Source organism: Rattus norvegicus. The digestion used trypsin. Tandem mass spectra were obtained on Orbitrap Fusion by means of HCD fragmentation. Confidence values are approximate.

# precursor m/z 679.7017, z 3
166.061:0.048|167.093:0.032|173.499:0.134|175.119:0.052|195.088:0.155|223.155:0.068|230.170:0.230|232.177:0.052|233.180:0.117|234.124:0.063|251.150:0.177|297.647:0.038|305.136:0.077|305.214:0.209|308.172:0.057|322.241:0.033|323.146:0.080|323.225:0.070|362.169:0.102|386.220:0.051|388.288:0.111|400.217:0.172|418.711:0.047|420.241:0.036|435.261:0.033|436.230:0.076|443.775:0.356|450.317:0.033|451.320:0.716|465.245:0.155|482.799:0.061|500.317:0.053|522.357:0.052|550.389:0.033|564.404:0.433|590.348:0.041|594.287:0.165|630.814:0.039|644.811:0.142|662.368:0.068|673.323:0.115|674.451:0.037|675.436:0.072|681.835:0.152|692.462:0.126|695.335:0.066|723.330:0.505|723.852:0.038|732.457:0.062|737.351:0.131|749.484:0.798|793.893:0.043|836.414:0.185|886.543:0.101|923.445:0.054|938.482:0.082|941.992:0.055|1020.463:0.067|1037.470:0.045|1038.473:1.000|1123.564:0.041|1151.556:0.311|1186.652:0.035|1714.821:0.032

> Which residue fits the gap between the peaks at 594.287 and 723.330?
The two peaks differ by 129.043; this matches glutamate (E), residue mass 129.043.

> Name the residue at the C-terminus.
Lysine (K)

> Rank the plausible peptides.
{"[TMTpro]-C[Carbamidomethyl]EELSDLHGQLK[TMTpro]": "99%"}

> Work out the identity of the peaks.
internal HG-28 = 167.093 | internal HG = 195.088 | internal LH-28 = 223.155 | internal LH = 251.150 | cleaved tag = 305.214 | internal LHG = 308.172 | internal HGQ = 323.146 | y5-17^2 = 435.261 | internal LHGQ = 436.230 | y5^2 = 443.775 | y1 = 451.320 | b1 = 465.245 | y6^2 = 500.317 | y2 = 564.404 | b2 = 594.287 | b8^2 = 644.811 | b9^2 = 673.323 | y3-18 = 674.451 | y3-17 = 675.436 | y3 = 692.462 | a3 = 695.335 | b3 = 723.330 | y4-17 = 732.457 | b10^2 = 737.351 | y4 = 749.484 | b11^2 = 793.893 | b4 = 836.414 | y5 = 886.543 | b5 = 923.445 | b6-18 = 1020.463 | b6 = 1038.473 | a7 = 1123.564 | b7 = 1151.556